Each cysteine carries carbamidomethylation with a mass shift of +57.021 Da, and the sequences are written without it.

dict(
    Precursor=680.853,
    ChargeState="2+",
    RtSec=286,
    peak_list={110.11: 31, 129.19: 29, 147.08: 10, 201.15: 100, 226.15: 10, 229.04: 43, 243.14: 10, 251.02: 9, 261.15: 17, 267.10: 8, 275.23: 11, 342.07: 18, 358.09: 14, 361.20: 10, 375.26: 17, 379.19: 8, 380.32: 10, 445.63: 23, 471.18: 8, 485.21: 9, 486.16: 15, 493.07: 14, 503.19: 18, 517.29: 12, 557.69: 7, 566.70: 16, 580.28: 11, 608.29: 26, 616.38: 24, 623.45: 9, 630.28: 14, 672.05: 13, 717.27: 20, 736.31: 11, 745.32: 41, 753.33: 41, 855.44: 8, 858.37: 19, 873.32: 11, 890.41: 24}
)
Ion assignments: 110.11: H immonium, 147.08: y1, 201.15: a2, 229.04: b2, 243.14: y2-H2O, 261.15: y2, 342.07: b3, 358.09: y3-NH3, 375.26: y3, 445.63: y7++, 471.18: b4, 485.21: y4-H2O, 486.16: y4-NH3, 503.19: y4, 557.69: y9-H2O++, 566.70: y9++, 580.28: a5, 608.29: b5, 616.38: y5, 623.45: y10++, 672.05: parent-H2O++, 717.27: a6, 736.31: y6-NH3, 745.32: b6, 753.33: y6, 858.37: b7, 890.41: y7
Putative peptide: DILEHHLQNNK
Est. probability: 0.99
Elemental formula: C58H93N19O19
Bond coverage: 10 of 10
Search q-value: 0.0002
Order taken from the database: none

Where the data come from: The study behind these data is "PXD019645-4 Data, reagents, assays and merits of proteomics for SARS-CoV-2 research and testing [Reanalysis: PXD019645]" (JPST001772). The peptides come from proteins digested with trypsin. For these measurements the instrument was Orbitrap Fusion Lumos. The fragment scans are low resolution (about ±0.5 m/z).